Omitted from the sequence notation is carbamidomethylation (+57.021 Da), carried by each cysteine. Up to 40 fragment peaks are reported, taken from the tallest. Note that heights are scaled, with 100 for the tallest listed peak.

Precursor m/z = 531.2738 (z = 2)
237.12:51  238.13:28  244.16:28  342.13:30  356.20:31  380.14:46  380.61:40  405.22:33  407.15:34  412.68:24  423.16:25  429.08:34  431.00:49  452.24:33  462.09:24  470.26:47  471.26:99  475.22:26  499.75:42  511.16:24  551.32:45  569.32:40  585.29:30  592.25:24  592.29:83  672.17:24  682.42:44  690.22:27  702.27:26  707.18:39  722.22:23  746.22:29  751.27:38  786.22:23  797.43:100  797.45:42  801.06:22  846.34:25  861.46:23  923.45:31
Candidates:
* TYDLVPEPK: 0.99
PTMs: none | Monoisotopic mass: 1060.5441 Da | Backbone bonds with an ion: 5 of 8 | Termini: one end was not made by the enzyme
Annotation:
237.12:51[a2+]  238.13:28[unknown]  244.16:28[y2+]  342.13:30[unknown]  356.20:31[unknown]  380.14:46[b3+]  380.61:40[unknown]  405.22:33[unknown]  407.15:34[unknown]  412.68:24[unknown]  423.16:25[unknown]  429.08:34[unknown]  431.00:49[unknown]  452.24:33[y4-H2O+]  462.09:24[unknown]  470.26:47[y4+]  471.26:99[unknown]  475.22:26[b4-H2O+]  499.75:42[unknown]  511.16:24[unknown]  551.32:45[y5-H2O+]  569.32:40[y5+]  585.29:30[unknown]  592.25:24[unknown]  592.29:83[b5+]  672.17:24[unknown]  682.42:44[y6+]  690.22:27[unknown]  702.27:26[unknown]  707.18:39[unknown]  722.22:23[unknown]  746.22:29[unknown]  751.27:38[unknown]  786.22:23[unknown]  797.43:100[unknown]  797.45:42[y7+]  801.06:22[unknown]  846.34:25[unknown]  861.46:23[unknown]  923.45:31[unknown]

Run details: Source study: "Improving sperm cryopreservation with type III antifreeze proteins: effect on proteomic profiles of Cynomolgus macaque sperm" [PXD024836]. The sample: organism: Macaca fascicularis; material: sperm. Protease for the digest: trypsin. Analysis was carried out on timsTOF Pro.